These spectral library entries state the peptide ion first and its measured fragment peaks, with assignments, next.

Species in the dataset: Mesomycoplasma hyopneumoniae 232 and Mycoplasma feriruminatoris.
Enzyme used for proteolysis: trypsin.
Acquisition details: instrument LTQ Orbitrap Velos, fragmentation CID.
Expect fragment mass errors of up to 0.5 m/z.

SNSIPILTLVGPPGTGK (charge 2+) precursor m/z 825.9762
254.0 3
271.1 10 b3-H2O
289.1 4 b3
356.3 5
357.2 3
366.1 6
384.2 14 b4-H2O
402.1 4 b4
428.2 5
454.2 5
459.3 3 y5
538.3 7 y6-H2O
539.4 5
556.3 50 y6
557.3 13 y6 M+1
567.4 4
595.3 7
612.4 3 b6
613.3 53 y7
614.4 12 y7 M+1
625.5 18 y13++
637.5 5
638.5 3
682.2 4
694.4 4 y8-H2O
702.6 4
707.4 5 b7-H2O
708.5 2
712.4 24 y8
713.5 9 y8 M+1
720.5 2
750.5 2
789.7 3
790.4 4
791.4 4
795.8 8
904.6 4
908.5 2 y10-H2O
921.6 6 b9-H2O
922.6 4
926.6 20 y10
927.6 10 y10 M+1
936.6 4
937.5 4
939.6 3 b9
995.2 3
1020.7 14 b10-H2O
1021.6 10
1022.6 3
1024.8 3
1038.6 9 b10
1039.6 15 y11
1040.6 7 y11 M+1
1060.8 3
1077.7 13 b11-H2O
1078.7 9
1095.6 16 b11
1096.6 11 b11 M+1
1152.7 2 y12
1231.9 5
1233.0 3
1249.8 100 y13
1250.8 59 y13 M+1
1251.9 5
Est. probability: 0.99

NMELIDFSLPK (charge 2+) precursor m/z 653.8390
218.0 7 a2
226.1 3 y2-H2O
229.0 10 b2-NH3
244.1 20 y2
246.0 23 b2
316.1 3
340.2 4 y3-NH3
357.2 16 y3 or b3-H2O
358.1 10
374.3 3
375.1 36 b3
376.1 3 b3 M+1
443.2 3
444.3 14 y4
449.2 3
453.7 4
470.2 3 b4-H2O
471.2 13 b4-NH3
488.2 34 b4
489.3 3 b4 M+1
525.3 3
556.4 3
558.4 5
559.4 3
564.4 3
566.6 3
573.3 4
583.4 4 b5-H2O
584.3 5 b5-NH3
591.3 17 y5
592.4 3 y5 M+1
597.0 11 y10++
601.4 24 b5
602.3 5 b5 M+1
627.9 7
706.4 100 y6
707.4 18 y6 M+1
716.4 9 b6
748.4 3
749.3 3
783.5 3
819.4 99 y7
820.4 27 y7 M+1
845.5 3 b7-H2O
846.4 3 b7-NH3
850.5 3
863.4 7 b7
898.5 3
930.5 3
931.5 8
932.5 71 y8
933.6 26 y8 M+1
949.5 5
950.5 16 b8
951.5 6 b8 M+1
1028.5 3
1043.6 7 y9-H2O
1045.4 17 b9-H2O
1046.5 9
1061.6 74 y9
1062.6 24 y9 M+1
1063.6 15
1064.6 9
1202.6 5
Est. probability: 0.99

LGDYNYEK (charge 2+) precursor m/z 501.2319
147.1 2 y1
171.2 11 b2
258.2 4
260.2 3
276.2 4 y2
286.1 17 b3
392.0 2
403.3 2
404.1 2
416.4 5
421.4 10 y3-H2O or a4
422.4 3
427.4 2
428.3 2
430.3 3
435.5 2
436.4 8
437.4 2
439.2 11 y3
440.4 3 y3 M+1
442.4 3
443.3 2
444.7 3
446.9 4
449.4 3 b4
453.1 2
454.5 4
455.4 4
460.1 2
461.3 5
464.6 4
465.4 5
466.2 3
468.4 4
469.5 4
470.4 5
471.4 2
473.5 2
474.4 4
518.3 3
545.4 2
546.3 5 b5-NH3
553.3 23 y4
554.3 7 y4 M+1
560.1 4
563.4 3 b5
675.5 5
676.5 2
681.4 2
709.3 4 b6-NH3
716.4 31 y5
717.4 11 y5 M+1
760.6 3
813.4 2 y6-H2O
814.5 2
831.4 74 y6
832.4 28 y6 M+1
838.4 3 b7-NH3
855.4 6 b7
856.4 4 b7 M+1
870.5 4 y7-H2O
871.4 3
888.4 100 y7
889.4 42 y7 M+1
Est. probability: 0.99